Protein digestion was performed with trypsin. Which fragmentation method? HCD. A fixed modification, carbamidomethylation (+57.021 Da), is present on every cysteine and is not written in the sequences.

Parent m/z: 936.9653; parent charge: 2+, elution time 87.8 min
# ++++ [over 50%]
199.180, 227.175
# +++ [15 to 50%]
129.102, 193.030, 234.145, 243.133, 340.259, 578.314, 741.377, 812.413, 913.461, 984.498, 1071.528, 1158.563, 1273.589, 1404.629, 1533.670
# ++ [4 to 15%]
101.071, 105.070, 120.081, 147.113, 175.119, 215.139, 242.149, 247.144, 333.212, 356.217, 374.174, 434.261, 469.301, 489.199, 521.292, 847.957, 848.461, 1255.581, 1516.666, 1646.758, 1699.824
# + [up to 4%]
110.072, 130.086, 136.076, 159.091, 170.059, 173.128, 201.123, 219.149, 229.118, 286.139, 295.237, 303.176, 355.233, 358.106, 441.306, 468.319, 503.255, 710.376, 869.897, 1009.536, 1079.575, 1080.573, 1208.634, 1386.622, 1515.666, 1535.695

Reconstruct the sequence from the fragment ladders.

At charge 2+, a precursor m/z of 936.9653 gives a neutral mass of 1871.916 Da.

y series, C-terminal residue first, counted from water plus a proton (19.018):
y1 147.113: +128.095 = K
y2 234.145: +87.032 = S
y3 333.212: +99.067 = V
y4 434.261: +101.049 = T
y5 521.292: +87.031 = S
y6 578.314: +57.022 = G
y7 741.377: +163.063 = Y
y8 812.413: +71.036 = A
y9 913.461: +101.048 = T
y10 984.498: +71.037 = A
y11 1071.528: +87.030 = S
y12 1158.563: +87.035 = S
y13 1273.589: +115.026 = D
y14 1404.629: +131.040 = M
y15 1533.670: +129.041 = a gap consistent with E
y16 1646.758: +113.088 = L/I
Last y ion to MH+: 226.17 = a gap consistent with L/I + L/I

Here is the b series, read from the N-terminus and starting from a proton (1.007):
b2 227.175: +226.168 = a gap consistent with L/I + L/I
b3 340.259: +113.084 = L/I
b4 469.301: +129.042 = a gap consistent with E

So far the sequence reads <gap 226.168>L<gap 129.042>MDSSATAYGSTVSK, with masses in place of the unread parts. L is written for L/I.

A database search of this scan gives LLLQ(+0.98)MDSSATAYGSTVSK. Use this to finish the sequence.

226.168 = LL (calculated 226.168)
129.042 = Q(+0.98) (calculated 129.043)
Calculated mass 1871.919 Da; observed 1871.916 Da.

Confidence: 0.99
Fragment ions: 147.113 -> y1, 234.145 -> y2, 333.212 -> y3, 434.261 -> y4, 521.292 -> y5, 578.314 -> y6, 741.377 -> y7, 812.413 -> y8, 913.461 -> y9, 984.498 -> y10, 1071.528 -> y11, 1158.563 -> y12, 1273.589 -> y13, 1404.629 -> y14, 1533.670 -> y15, 1646.758 -> y16, 227.175 -> b2, 340.259 -> b3, 469.301 -> b4, 129.102 -> y1-H2O, 130.086 -> y1-NH3, 1255.581 -> y13-H2O, 1386.622 -> y14-H2O, 1515.666 -> y15-H2O, 199.180 -> a2, 441.306 -> a4, 173.128 -> int. TV-CO, 201.123 -> int. TV, 215.139 -> int. LQ(+0.98)-CO, 243.133 -> int. LQ(+0.98), 356.217 -> int. LLQ(+0.98), 374.174 -> int. LQ(+0.98)M, 489.199 -> int. LQ(+0.98)MD, 136.076 -> imm(Y)